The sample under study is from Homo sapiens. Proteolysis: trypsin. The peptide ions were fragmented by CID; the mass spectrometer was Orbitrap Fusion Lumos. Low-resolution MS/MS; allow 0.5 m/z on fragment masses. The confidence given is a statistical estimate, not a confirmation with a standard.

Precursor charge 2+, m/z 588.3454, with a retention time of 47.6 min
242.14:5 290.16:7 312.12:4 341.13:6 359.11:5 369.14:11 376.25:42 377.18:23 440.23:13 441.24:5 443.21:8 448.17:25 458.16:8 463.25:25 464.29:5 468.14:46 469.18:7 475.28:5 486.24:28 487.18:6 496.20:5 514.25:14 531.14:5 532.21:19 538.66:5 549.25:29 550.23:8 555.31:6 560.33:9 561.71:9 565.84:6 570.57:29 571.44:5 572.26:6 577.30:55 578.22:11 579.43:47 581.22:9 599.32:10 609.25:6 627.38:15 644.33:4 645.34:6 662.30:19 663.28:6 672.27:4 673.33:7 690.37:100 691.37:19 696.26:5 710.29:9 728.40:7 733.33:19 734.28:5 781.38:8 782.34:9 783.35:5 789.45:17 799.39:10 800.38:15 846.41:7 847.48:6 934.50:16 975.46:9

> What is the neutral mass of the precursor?
Multiplying (m/z − 1.00728) by 2 gives a neutral mass of 1174.676 Da.

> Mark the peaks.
[(376.25, "y1 +K[TMT6plex]"), (463.25, "y2 +S"), (577.30, "y3 +N"), (690.37, "y4 +I"), (789.45, "y5 +V"), (486.24, "b5"), (599.32, "b6 +I"), (800.38, "b8 +NS"), (560.33, "y3-NH3"), (673.33, "y4-NH3"), (369.14, "b4-H2O"), (468.14, "b5-H2O"), (581.22, "b6-H2O"), (696.26, "b7-NH3"), (782.34, "b8-H2O"), (579.43, "parent-H2O++"), (464.29, "y2 13C"), (469.18, "b5-H2O 13C"), (487.18, "b5 13C"), (578.22, "y3 13C"), (691.37, "y4 13C")]

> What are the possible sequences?
EGSLVINSK[TMT6plex] (prob. 0.99)

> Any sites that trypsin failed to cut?
The peptide contains none.

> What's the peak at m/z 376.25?
m/z 376.25, ion y1, the last residue (K), charge 1+.